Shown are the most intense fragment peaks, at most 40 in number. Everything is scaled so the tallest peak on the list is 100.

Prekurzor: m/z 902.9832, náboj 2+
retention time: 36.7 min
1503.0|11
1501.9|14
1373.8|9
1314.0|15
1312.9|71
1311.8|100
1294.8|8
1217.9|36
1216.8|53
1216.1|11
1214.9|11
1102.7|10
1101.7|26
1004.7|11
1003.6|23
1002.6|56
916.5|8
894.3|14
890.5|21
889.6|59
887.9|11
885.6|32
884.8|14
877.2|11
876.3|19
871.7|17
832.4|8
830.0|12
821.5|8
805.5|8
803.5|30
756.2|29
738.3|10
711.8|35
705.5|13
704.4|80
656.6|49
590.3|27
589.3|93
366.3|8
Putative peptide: FFAQPLVLGKN[Deamidated]GVEER, fairly high, 95%
Mass error: -0.0 ppm
Precursor neutral mass: 1803.952 Da
Matched peaks: b3 at 366.3, y5 at 589.3, y5 iso1 at 590.3, y12^2 at 656.6, y6 at 704.4, y6 iso1 at 705.5, y14^2 at 756.2, b7 at 803.5, y7 at 832.4, y8 at 889.6, y8 iso1 at 890.5, p-H2O^2 at 894.3, b8 at 916.5, y9 at 1002.6, y9 iso1 at 1003.6, b10 or y10 at 1101.7, y11 at 1214.9, b11 at 1216.8, b11 iso1 at 1217.9, y12-NH3 at 1294.8, y12 at 1311.8, y12 iso1 at 1312.9, b14 at 1501.9, b14 iso1 at 1503.0

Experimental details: Digestion was done with trypsin. Tandem mass spectra were obtained on LTQ Orbitrap Elite by means of CID fragmentation. Low-resolution MS/MS; allow 0.5 m/z on fragment masses.